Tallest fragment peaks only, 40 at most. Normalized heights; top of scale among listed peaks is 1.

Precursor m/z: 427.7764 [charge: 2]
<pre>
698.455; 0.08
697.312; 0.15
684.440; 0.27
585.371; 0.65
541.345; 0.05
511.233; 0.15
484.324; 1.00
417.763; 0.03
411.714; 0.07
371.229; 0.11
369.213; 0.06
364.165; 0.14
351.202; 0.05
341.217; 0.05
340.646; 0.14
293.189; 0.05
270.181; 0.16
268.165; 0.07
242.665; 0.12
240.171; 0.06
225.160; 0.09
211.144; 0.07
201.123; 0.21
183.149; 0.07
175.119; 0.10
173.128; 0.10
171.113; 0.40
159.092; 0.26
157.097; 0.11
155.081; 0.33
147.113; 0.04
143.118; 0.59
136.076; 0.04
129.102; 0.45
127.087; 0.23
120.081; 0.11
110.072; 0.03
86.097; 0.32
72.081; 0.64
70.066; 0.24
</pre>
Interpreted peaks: 70.066 imm P; 72.081 imm V; 86.097 imm L/I; 143.118 a2; 171.113 b2; 173.128 VT-CO internal; 175.119 y1; 183.149 PI-CO internal; 201.123 VT internal; 211.144 PI internal; 242.665 y4(2+); 270.181 b3; 293.189 y5(2+); 371.229 b4; 484.324 y4; 585.371 y5; 684.440 y6
ID: GLVTPIVR, probability 98%
Elemental formula: C39H71N11O10
Calculated monoisotopic mass: 853.5385 Da
Backbone bonds with an ion: 4 of 7
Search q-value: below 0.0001
Protein match: dihydrolipoyllysine-residue succinyltransferase (CNAG_03596, J9VKF8)

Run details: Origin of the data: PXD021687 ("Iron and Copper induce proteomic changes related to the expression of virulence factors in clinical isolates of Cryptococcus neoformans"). Biological source: Cryptococcus neoformans VNI. Experimental condition: strain: clinical isolate 2807 (VNI); material: cytoplasmic protein extract of yeast cells; medium: minimal medium. For digestion, trypsin was used. The peptides were measured on Q Exactive HF.